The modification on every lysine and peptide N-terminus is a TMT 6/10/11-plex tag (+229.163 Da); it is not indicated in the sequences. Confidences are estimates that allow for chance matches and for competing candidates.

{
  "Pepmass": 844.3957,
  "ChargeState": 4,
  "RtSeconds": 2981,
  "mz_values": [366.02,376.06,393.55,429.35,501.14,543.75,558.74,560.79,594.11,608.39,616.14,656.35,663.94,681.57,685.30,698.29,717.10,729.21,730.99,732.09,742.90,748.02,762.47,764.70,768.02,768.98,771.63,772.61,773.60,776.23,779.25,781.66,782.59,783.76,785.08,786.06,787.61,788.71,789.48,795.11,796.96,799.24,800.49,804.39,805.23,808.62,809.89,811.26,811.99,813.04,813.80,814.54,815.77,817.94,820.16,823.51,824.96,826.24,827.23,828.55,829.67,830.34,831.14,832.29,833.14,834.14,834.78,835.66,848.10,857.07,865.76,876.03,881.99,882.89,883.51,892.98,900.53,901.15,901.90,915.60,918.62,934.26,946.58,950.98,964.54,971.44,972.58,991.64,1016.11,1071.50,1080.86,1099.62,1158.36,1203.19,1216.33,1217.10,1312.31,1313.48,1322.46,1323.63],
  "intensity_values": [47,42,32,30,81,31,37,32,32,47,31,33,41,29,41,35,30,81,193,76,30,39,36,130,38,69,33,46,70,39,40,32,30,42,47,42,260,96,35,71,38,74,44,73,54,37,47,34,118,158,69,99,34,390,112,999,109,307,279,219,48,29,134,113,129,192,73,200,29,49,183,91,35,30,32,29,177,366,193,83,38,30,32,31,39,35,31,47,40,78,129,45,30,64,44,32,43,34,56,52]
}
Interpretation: QGNSLGASDGVDNTVRPGDQGSSSQPNSEER
Posterior probability: 90%
Molecular formula: C130[13C]4H217N44[15N]O57
Calculated mass: 3373.5569 Da
Matched intensity: 13%
Backbone bonds with an ion: 5 of 30
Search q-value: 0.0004
Source protein: Holliday junction recognition protein (HJURP, Q8NCD3)
Protein positions: 694-724
Marked peaks: b16^2 at 901.15, y15^2 at 787.61, y16^2 at 865.76, y20^2 at 1080.86, y17^2 at 915.60, b5 at 729.21

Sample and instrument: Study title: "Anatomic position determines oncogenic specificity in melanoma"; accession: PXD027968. Sample from Homo sapiens. The sample: strain: WM3918; material: melanoma cells; genotype: CRKL overexpression; extract: anti-V5 immunoprecipitation; multiplexed groups: V5-tagged CRKL bait (6 replicates) and untagged CRKL control (5 replicates). The sample was digested using trypsin. Run on Orbitrap Fusion Lumos, fragmented with CID. Fragment tolerance: 0.5 m/z.